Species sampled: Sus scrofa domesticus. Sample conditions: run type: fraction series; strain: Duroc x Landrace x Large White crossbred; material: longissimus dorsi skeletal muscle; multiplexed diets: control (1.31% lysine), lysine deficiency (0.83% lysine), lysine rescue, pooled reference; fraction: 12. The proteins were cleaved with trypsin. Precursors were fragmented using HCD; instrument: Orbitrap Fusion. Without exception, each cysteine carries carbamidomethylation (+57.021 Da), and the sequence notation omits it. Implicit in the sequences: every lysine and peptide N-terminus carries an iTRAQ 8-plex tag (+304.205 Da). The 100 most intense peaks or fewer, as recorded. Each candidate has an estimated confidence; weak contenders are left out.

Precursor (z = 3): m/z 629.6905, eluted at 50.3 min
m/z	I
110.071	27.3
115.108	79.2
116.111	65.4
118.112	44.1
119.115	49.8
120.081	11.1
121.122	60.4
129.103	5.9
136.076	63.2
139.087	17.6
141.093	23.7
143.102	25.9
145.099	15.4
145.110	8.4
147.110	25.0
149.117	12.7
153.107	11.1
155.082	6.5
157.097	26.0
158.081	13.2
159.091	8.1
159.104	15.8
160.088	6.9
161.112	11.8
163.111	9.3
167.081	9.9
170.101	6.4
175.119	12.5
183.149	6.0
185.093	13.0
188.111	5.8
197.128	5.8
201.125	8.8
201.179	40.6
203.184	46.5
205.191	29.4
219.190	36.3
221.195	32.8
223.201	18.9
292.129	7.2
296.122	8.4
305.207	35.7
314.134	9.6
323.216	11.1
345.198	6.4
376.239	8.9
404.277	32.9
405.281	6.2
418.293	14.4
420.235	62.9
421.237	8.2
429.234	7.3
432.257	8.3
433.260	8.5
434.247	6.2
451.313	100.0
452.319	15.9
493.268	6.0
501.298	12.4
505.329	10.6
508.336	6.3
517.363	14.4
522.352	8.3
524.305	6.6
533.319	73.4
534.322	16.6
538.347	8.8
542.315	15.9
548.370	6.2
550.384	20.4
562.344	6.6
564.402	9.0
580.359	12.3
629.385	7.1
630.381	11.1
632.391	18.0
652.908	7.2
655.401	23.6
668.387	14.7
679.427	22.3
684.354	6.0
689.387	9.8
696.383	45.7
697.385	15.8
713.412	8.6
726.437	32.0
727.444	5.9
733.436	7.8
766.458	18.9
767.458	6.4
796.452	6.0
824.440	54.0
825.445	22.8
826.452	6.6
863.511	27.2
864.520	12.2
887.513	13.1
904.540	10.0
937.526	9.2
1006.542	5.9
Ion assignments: 451.313 (y1 +K); 550.384 (y2 +V); 679.427 (y3 +E); 766.458 (y4 +S); 863.511 (y5 +P); 432.257 (y5^2+); 420.235 (b1 +D); 533.319 (b2 +L); 696.383 (b3 +Y); 824.440 (b4 +Q); 937.526 (b5 +L); 1006.542 (b6-H2O); 505.329 (a2); 668.387 (a3); 296.122 (internal PSE-H2O); 314.134 (internal PSE); 136.076 (imm Y); 115.108 (reporter); 116.111 (reporter); 118.112 (reporter); 119.115 (reporter); 121.122 (reporter); 421.237 (b1 isotope); 452.319 (y1 isotope); 534.322 (b2 isotope); 697.385 (b3 isotope); 767.458 (y4 isotope); 825.445 (b4 isotope); 826.452 (b4 2nd isotope); 864.520 (y5 isotope)
Sequence: DLYQLSPSEVK
How sure: 0.99
Formula: C71[13C]14H139N19[15N]2O26 | Calculated mass: 1886.0611 Da | Mass error: -6.0 ppm | Intensity explained: 49% | Bond coverage: 10 of 10 | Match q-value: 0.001 | Neutral mass: 1886.050 Da | Order taken from the database: none